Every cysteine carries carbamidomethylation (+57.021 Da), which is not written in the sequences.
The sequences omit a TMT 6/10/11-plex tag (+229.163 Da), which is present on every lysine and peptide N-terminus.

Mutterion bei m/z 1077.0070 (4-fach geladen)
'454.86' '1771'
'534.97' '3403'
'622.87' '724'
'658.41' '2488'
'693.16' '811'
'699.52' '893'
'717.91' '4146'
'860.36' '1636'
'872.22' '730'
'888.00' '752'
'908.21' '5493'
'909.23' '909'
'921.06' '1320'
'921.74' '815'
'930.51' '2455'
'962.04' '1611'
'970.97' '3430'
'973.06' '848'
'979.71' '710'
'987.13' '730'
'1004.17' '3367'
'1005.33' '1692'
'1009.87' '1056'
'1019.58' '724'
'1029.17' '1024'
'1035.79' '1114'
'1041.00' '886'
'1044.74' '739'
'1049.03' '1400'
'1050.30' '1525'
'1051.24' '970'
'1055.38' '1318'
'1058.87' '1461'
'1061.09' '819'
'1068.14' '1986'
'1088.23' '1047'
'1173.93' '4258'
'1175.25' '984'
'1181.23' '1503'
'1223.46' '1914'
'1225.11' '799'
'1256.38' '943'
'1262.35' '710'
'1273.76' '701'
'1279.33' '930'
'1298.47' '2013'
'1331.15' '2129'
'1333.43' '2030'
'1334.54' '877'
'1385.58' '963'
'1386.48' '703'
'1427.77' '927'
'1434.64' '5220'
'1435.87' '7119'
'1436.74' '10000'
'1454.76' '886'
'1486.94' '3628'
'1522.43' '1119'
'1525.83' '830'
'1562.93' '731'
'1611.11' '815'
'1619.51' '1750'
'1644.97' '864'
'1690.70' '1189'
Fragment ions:
  534.97 y6 2+
  693.16 y9 2+
  717.91 b13 2+
  860.36 b7
  908.21 y5
  909.23 y5 isotope
  930.51 b17 2+
  970.97 b18-H2O 2+
  979.71 b18 2+
  1009.87 y15 2+
  1050.30 y6-H2O
  1051.24 y6-H2O isotope
  1068.14 y6
  1088.23 b9
  1173.93 y18 2+
  1175.25 b10
  1181.23 y7
  1223.46 y19 2+
  1256.38 b23-H2O 2+
  1262.35 b11
  1273.76 y20 2+
  1331.15 y21 2+
  1333.43 b12
  1334.54 b12 isotope
  1385.58 y9
  1386.48 y9 isotope
  1434.64 b13
  1435.87 y23 2+
  1486.94 y24 2+
  1522.43 y25 2+
  1562.93 b29 2+
  1619.51 b30 2+
Best candidate: VGSQGSDLDSSATPINTVDVNNESSSEGFICPQCM(ox)K 99%
Modified residues: oxidation on M35; Elemental formula: C171[13C]8H288N46[15N]2O68S3; Calculated monoisotopic mass: 4303.9925 Da; Matched intensity: 59%; Bond coverage: 15 of 35; Neutral mass: 4303.999 Da; Order not shown by the fragments: V1-D7, L8-D9, P14-I15, D19-N21, N22-E27, G28-F29, P32-K36

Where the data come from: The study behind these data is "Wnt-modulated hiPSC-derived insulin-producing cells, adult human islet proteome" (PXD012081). Derived from Homo sapiens. Experimental condition: run type: fraction series; material: hiPSC-derived pancreatic endocrine cells and adult pancreatic islets (mixed in TMT pool); extract: basic pH reversed-phase peptide fraction. Proteins were digested with trypsin. Instrument: Orbitrap Fusion; fragmentation: CID. Fragment masses are of low resolution, good to about 0.5 m/z.